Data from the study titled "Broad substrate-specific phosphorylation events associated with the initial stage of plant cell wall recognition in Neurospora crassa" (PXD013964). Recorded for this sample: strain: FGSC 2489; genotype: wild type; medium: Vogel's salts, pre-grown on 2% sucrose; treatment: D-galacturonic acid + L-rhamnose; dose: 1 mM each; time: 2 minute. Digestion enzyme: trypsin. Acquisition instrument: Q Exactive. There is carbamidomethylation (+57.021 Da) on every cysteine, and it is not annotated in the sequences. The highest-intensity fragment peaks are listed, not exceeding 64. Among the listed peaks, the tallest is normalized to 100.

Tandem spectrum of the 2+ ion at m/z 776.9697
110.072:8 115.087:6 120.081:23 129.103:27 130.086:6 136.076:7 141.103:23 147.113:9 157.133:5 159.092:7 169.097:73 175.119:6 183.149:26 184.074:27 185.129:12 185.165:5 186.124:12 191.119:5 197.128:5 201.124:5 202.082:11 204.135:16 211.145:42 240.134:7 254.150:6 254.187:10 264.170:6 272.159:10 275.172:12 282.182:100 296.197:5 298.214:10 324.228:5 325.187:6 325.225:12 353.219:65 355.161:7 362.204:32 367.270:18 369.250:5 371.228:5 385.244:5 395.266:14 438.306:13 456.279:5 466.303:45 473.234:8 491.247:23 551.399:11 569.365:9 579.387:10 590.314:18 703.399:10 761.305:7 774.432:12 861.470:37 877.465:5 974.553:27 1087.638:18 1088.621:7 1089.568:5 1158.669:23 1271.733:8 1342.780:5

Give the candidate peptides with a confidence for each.
IPAIALLSALVESAGK
Confidence in the match: secure

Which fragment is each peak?
147.113 = y1+, 204.135 = y2+, 275.172 = y3+, 362.204 = y4+, 491.247 = y5+, 590.314 = y6+, 703.399 = y7+, 774.432 = y8+, 861.470 = y9+, 974.553 = y10+, 1087.638 = y11+, 1158.669 = y12+, 211.145 = b2+, 282.182 = b3+, 395.266 = b4+, 466.303 = b5+, 579.387 = b6+, 129.103 = y1-H2O+, 130.086 = y1-NH3+, 186.124 = y2-H2O+, 473.234 = y5-H2O+, 264.170 = b3-H2O+, 183.149 = a2+, 254.187 = a3+, 367.270 = a4+, 438.306 = a5+, 141.103 = internal PA-CO, 157.133 = internal AI-CO, 169.097 = internal PA, 185.129 = internal AI, 201.124 = internal LS, 254.150 = internal LSA-H2O, 272.159 = internal LSA, 298.214 = internal IAL, 353.219 = internal PAIA, 369.250 = internal AIAL, 371.228 = internal SALV, 385.244 = internal ALLS

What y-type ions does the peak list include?
y1, y2, y3, y4, y5, y6, y7, y8, y9, y10, y11 and y12.

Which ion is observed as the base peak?
You are looking at b3+ at m/z 282.182, which corresponds to the first 3 residues (IPA), charge 1+.